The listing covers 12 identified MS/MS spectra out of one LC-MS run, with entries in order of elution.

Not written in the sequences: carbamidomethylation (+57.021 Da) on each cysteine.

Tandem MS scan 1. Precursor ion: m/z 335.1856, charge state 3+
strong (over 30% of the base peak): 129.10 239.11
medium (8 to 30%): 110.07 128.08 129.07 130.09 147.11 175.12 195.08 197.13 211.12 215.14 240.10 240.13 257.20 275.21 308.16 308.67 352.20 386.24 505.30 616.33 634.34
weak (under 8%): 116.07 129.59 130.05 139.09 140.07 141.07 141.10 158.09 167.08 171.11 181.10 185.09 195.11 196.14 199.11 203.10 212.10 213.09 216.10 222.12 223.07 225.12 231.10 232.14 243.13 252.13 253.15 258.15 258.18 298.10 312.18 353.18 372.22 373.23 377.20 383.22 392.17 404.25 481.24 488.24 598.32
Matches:
#1 QQLETEKK, probability 0.99
Peaks accounted for: 129.10 is y1-H2O+, 239.11 is b2-H2O+, 275.21 is y2+, 147.11 is y1+, 130.09 is y1-NH3+, 352.20 is b3-H2O+, 505.30 is y4+, 240.10 is b2-NH3+, 386.24 is y3-H2O+, 308.67 is y5-H2O++, 634.34 is y5+, 616.33 is y5-H2O+, 257.20 is y2-H2O+, 404.25 is y3+, 481.24 is b4-H2O+, 353.18 is b3-NH3+, 258.18 is y2-NH3+, 488.24 is internal ETEK, 253.15 is y4++, 129.59 is y2-NH3++

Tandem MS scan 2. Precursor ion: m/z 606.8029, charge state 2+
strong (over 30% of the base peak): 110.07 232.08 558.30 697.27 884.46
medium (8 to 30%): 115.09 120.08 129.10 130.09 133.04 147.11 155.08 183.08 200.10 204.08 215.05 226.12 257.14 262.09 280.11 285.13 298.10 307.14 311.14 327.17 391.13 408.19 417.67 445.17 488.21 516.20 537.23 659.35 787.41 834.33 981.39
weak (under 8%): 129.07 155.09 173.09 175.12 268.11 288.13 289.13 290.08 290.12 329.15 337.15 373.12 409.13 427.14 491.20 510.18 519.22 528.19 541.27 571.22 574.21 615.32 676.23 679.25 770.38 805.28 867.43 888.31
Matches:
#1 EAQPQTPSQAR, probability 0.99
Peaks accounted for: 884.46 is y8+, 558.30 is y5+, 659.35 is y6+, 408.19 is b4-H2O+, 183.08 is b2-H2O+, 787.41 is y7+, 327.17 is internal PQT, 311.14 is b3-H2O+, 537.23 is b5-NH3+, 541.27 is y5-NH3+, 175.12 is y1+, 173.09 is a2+, 770.38 is y7-NH3+, 329.15 is b3+, 867.43 is y8-NH3+

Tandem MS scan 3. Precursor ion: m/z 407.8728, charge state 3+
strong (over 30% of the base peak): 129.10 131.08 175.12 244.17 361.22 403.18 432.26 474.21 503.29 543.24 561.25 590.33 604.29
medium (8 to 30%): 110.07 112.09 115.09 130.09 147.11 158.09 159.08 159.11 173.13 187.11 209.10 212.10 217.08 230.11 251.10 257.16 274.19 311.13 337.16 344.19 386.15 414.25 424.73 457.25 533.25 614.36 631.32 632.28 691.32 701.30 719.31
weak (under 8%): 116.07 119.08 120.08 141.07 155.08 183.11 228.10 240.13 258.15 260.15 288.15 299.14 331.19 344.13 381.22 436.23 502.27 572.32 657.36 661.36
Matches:
#1 RMDASASAASVR, probability 0.99
Peaks accounted for: 432.26 is y4+, 175.12 is y1+, 403.18 is b3+, 543.24 is b5-H2O+, 561.25 is b5+, 361.22 is y3+, 503.29 is y5+, 590.33 is y6+, 604.29 is a6+, 474.21 is b4+, 131.08 is internal AS-CO, 632.28 is b6+, 701.30 is b7-H2O+, 230.11 is internal ASA, 159.08 is internal AS, 158.09 is y1-NH3+, 159.11 is internal SV-CO, 533.25 is y11++, 257.16 is y2-NH3+, 274.19 is y2+, 719.31 is b7+, 212.10 is internal ASA-H2O, 386.15 is b3-NH3+, 112.09 is imm R-NH3, 414.25 is y4-H2O+, 344.19 is y3-NH3+, 691.32 is a7+, 187.11 is internal SV, 258.15 is internal ASV, 661.36 is y7+, 260.15 is a2+, 141.07 is internal AS-H2O, 572.32 is y6-H2O+, 240.13 is internal ASV-H2O, 288.15 is b2+

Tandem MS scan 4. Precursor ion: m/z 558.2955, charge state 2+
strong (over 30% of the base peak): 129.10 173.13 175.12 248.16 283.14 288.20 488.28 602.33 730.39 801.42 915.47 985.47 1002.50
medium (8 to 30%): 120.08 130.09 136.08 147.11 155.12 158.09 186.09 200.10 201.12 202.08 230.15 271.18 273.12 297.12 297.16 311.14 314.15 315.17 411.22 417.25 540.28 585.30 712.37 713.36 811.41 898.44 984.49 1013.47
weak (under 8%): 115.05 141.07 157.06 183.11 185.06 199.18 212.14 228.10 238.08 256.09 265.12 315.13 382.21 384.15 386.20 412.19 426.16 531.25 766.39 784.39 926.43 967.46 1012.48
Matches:
#1 ISNAQNAELR, probability 0.99
Peaks accounted for: 1002.50 is y9+, 602.33 is y5+, 801.42 is y7+, 288.20 is y2+, 915.47 is y8+, 730.39 is y6+, 175.12 is y1+, 488.28 is y4+, 173.13 is a2+, 985.47 is y9-NH3+, 158.09 is y1-NH3+, 202.08 is internal SN, 713.36 is y6-NH3+, 273.12 is internal SNA, 585.30 is y5-NH3+, 201.12 is b2+, 186.09 is internal NA, 417.25 is y3+, 898.44 is y8-NH3+, 984.49 is y9-H2O+, 314.15 is internal NAQ, 315.17 is b3+, 712.37 is y6-H2O+, 297.16 is b3-H2O+, 271.18 is y2-NH3+, 200.10 is internal AQ, 297.12 is internal NAE-H2O, 386.20 is b4+, 315.13 is internal NAE, 183.11 is b2-H2O+, 784.39 is y7-NH3+

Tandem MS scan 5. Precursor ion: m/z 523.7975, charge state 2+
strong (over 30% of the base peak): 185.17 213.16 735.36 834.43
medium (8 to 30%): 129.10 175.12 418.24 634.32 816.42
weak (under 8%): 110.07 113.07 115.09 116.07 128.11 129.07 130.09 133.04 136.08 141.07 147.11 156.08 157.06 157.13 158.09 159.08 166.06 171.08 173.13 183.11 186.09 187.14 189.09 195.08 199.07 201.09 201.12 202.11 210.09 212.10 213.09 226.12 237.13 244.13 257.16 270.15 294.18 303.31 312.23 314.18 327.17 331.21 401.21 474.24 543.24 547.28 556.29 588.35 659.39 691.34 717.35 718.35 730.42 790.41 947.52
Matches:
#1 VIVTSESGVR, probability 0.99
Peaks accounted for: 185.17 is a2+, 834.43 is y8+, 735.36 is y7+, 213.16 is b2+, 634.32 is y6+, 418.24 is y4+, 175.12 is y1+, 816.42 is y8-H2O+, 201.12 is internal VT, 547.28 is y5+, 173.13 is internal VT-CO, 158.09 is y1-NH3+, 401.21 is y4-NH3+, 947.52 is y9+, 717.35 is y7-H2O+, 314.18 is y3-NH3+, 331.21 is y3+, 257.16 is y2-NH3+, 312.23 is b3+, 183.11 is internal VT-H2O, 244.13 is internal SGV, 171.08 is internal TS-H2O, 189.09 is internal TS, 226.12 is internal SGV-H2O

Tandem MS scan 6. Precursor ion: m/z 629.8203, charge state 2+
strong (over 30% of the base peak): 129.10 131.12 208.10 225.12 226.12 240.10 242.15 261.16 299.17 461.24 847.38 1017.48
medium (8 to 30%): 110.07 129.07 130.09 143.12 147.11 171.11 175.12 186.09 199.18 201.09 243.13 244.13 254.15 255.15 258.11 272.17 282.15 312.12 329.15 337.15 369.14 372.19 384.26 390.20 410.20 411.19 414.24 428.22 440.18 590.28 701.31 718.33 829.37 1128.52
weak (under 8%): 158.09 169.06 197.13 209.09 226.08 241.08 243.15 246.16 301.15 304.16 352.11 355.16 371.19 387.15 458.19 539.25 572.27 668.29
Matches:
#1 LQGLEQEAENK, probability 0.99
Peaks accounted for: 1017.48 is y9+, 129.10 is y1-H2O+, 242.15 is b2+, 299.17 is b3+, 261.16 is y2+, 461.24 is y4+, 225.12 is b2-NH3+, 240.10 is internal EQ-H2O, 847.38 is y7+, 590.28 is y5+, 258.11 is internal EQ, 372.19 is y3-H2O+, 244.13 is y2-NH3+, 186.09 is internal QG, 147.11 is y1+, 282.15 is b3-NH3+, 369.14 is internal EQE-H2O, 390.20 is y3+, 143.12 is internal GL-CO, 701.31 is y6-NH3+, 130.09 is y1-NH3+, 201.09 is internal EA, 718.33 is y6+, 171.11 is internal GL, 243.13 is internal LE, 428.22 is internal QGLE, 1128.52 is y10-NH3+, 329.15 is internal QEA, 829.37 is y7-H2O+, 371.19 is internal LEQ, 458.19 is internal EQEA, 572.27 is y5-H2O+, 387.15 is internal EQE, 243.15 is y2-H2O+, 158.09 is internal QG-CO

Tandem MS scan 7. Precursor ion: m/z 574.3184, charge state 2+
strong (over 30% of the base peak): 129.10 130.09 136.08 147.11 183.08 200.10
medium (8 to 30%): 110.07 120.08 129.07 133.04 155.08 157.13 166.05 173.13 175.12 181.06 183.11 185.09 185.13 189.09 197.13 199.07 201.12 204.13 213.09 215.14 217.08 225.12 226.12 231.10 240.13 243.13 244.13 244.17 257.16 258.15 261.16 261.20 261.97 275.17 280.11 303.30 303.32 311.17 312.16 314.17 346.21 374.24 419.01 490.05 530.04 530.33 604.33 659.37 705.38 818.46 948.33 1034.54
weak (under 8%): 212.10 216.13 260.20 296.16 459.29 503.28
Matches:
#1 ISELTTEINK, probability 0.99
Peaks accounted for: 129.10 is y1-H2O+, 147.11 is y1+, 130.09 is y1-NH3+, 183.11 is b2-H2O+, 1034.54 is y9+, 173.13 is a2+, 261.16 is y2+, 312.16 is b3-H2O+, 201.12 is b2+, 818.46 is y7+, 705.38 is y6+, 374.24 is y3+, 244.13 is y2-NH3+, 604.33 is y5+, 503.28 is y4+

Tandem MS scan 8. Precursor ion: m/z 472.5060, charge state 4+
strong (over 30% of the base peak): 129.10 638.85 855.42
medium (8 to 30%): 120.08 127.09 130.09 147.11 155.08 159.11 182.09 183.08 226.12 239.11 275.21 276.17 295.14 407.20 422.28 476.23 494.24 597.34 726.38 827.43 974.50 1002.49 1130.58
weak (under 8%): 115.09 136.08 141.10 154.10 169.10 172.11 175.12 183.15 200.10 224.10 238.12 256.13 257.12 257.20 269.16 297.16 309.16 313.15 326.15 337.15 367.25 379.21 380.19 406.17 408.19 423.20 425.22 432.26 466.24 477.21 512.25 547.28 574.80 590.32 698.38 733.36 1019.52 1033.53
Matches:
#1 QAGPASVPLRTEEEFKK, probability 0.99
Peaks accounted for: 129.10 is y1-H2O+, 638.85 is y10++, 120.08 is imm F, 147.11 is y1+, 494.24 is b6-H2O+, 130.09 is y1-NH3+, 726.38 is internal PLRTEE, 183.08 is b2-NH3+, 182.09 is b2-H2O+, 275.21 is y2+, 422.28 is y3+, 597.34 is internal PLRTE, 407.20 is b5-H2O+, 239.11 is b3-H2O+, 226.12 is internal AGP, 512.25 is b6+, 238.12 is internal PAS-H2O, 337.15 is b4-NH3+, 297.16 is internal AGPA, 733.36 is b14++, 590.32 is y9++, 200.10 is b2+, 256.13 is internal PAS, 408.19 is b5-NH3+, 425.22 is b5+, 172.11 is a2+, 367.25 is internal PLR, 257.20 is y2-H2O+, 257.12 is b3+, 313.15 is internal GPAS

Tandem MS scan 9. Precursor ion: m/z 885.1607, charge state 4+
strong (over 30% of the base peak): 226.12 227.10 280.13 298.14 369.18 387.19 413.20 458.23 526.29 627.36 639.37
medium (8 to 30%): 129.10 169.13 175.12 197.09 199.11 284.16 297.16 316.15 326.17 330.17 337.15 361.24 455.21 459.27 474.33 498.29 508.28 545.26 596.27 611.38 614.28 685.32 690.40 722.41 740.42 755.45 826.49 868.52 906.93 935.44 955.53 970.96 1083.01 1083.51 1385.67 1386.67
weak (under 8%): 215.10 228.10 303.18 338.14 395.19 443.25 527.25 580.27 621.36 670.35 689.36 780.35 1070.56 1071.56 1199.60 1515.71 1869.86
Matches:
#1 [+42.0106]-ATTAASSASEPEVEPQAGPEAEGEEDEAKPAGVQR, probability 0.90
Peaks accounted for: 627.36 is y6+, 369.18 is b4-H2O+, 298.14 is b3-H2O+, 387.19 is b4+, 458.23 is b5+, 227.10 is internal EP, 226.12 is internal PQ, 1083.51 is y21++ isotope, 326.17 is internal PEV, 455.21 is internal EPEV, 545.26 is b6+, 199.11 is internal EP-CO, 755.45 is y7+, 955.53 is y9+, 175.12 is y1+, 316.15 is b3+, 1386.67 is y13+ isotope, 1385.67 is y13+, 685.32 is b8-H2O+, 197.09 is b2-H2O+, 614.28 is b7-H2O+, 297.16 is internal PQA, 1083.01 is y21++, 826.49 is y8+, 459.27 is y4+, 1071.56 is y10+ isotope, 1199.60 is y11+, 527.25 is b6-H2O+, 303.18 is y2+, 1070.56 is y10+, 580.27 is internal PQAGPE, 215.10 is b2+

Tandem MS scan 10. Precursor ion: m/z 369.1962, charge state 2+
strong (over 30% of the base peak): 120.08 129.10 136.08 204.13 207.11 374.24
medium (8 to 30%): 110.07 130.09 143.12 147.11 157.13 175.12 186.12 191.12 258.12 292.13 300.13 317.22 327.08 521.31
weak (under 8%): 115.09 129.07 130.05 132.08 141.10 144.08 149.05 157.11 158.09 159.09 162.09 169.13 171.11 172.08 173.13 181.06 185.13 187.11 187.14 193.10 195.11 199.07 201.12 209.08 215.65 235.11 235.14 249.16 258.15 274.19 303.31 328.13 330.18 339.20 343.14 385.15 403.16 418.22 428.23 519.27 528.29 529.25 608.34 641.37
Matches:
#1 [+42.0106]-SSFGIGK, probability 0.99
Peaks accounted for: 120.08 is imm F, 204.13 is y2+, 374.24 is y4+, 207.11 is internal SF-CO, 129.10 is y1-H2O+, 143.12 is internal GI-CO, 130.09 is y1-NH3+, 147.11 is y1+, 186.12 is y2-H2O+, 292.13 is internal SFG, 521.31 is y5+, 317.22 is y3+, 608.34 is y6+, 199.07 is b2-H2O+, 130.05 is b1+, 187.11 is y2-NH3+, 235.11 is internal SF, 171.11 is internal GI, 403.16 is b4-H2O+

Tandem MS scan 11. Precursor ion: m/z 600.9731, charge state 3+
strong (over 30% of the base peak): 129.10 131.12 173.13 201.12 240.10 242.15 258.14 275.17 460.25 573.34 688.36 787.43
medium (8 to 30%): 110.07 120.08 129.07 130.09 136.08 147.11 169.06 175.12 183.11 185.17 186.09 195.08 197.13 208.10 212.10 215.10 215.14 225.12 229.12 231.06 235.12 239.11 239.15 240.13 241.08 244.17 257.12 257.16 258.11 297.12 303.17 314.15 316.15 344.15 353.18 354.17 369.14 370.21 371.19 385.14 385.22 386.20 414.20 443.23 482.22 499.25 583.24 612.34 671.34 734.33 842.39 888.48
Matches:
#1 LQQELDDATVDLGQQK, probability 0.99
Peaks accounted for: 129.10 is y1-H2O+, 688.36 is y6+, 460.25 is y4+, 258.14 is y2-NH3+, 573.34 is y5+, 201.12 is internal TV, 242.15 is b2+, 173.13 is internal TV-CO, 240.10 is internal QE-H2O, 275.17 is y2+, 787.43 is y7+, 258.11 is internal QE, 147.11 is y1+, 229.12 is internal LD, 257.16 is y2-H2O+, 130.09 is y1-NH3+, 225.12 is b2-NH3+, 186.09 is internal GQ, 386.20 is y3-NH3+, 499.25 is b4+, 370.21 is b3+, 231.06 is internal DD, 443.23 is y4-NH3+, 257.12 is internal QQ, 344.15 is internal LDD, 371.19 is internal QEL, 314.15 is internal GQQ, 385.22 is y3-H2O+, 183.11 is internal TV-H2O, 414.20 is internal DLGQ, 888.48 is y8+, 482.22 is b4-NH3+, 215.10 is internal VD, 353.18 is b3-NH3+, 612.34 is b5+, 842.39 is b7+, 316.15 is internal TVD, 671.34 is y6-NH3+

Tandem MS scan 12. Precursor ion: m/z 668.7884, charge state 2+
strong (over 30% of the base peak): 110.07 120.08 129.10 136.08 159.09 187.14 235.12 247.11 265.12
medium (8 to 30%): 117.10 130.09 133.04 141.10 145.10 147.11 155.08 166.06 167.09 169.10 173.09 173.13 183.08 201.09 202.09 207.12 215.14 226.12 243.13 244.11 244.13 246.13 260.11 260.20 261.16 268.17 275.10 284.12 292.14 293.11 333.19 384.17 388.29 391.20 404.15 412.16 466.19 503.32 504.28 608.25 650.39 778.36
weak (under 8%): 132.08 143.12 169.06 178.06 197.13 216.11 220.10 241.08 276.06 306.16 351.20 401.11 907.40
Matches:
#1 EGGWEAVCDWK, probability 0.90
Peaks accounted for: 129.10 is y1-H2O+, 159.09 is imm W, 147.11 is y1+, 130.09 is y1-NH3+, 133.04 is imm C(cam), 333.19 is y2+, 778.36 is y6+, 608.25 is y4+, 412.16 is b4-H2O+, 907.40 is y7+, 169.06 is b2-H2O+

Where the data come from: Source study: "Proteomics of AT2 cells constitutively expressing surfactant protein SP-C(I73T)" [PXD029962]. Taxon: Mus musculus. The peptides result from digestion with trypsin. The instrument in this experiment was Q Exactive HF; ions were fragmented by HCD.